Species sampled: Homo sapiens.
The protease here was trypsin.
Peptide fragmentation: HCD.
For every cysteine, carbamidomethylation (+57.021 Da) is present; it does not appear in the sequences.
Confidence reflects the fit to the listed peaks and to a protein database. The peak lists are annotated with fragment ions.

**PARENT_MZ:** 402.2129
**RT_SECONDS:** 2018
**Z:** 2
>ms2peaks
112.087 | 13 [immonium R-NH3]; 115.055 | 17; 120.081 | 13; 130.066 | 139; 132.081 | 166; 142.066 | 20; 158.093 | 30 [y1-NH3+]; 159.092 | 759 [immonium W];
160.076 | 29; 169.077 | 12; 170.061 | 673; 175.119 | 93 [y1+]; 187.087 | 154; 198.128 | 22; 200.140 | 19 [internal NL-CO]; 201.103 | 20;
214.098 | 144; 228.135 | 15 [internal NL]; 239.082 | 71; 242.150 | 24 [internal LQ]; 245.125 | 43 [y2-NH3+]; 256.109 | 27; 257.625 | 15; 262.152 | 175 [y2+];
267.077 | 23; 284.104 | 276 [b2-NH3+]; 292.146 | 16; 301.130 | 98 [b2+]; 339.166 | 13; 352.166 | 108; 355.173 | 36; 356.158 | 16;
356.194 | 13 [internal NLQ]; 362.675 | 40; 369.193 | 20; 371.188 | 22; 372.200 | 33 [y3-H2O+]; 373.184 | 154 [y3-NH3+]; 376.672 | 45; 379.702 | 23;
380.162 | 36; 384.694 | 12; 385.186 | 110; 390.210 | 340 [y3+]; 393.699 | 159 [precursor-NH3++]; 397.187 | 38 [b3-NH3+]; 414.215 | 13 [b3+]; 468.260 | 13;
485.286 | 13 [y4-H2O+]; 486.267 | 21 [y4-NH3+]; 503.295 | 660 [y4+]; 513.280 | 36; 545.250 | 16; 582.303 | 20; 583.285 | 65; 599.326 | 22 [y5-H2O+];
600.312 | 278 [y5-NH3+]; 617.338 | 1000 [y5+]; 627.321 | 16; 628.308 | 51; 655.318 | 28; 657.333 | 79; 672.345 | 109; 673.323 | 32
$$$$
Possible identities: {"WNLQSR": "very high"}
Modifications: none
Precursor mass error: +3.3 ppm
Bond coverage: 5 of 5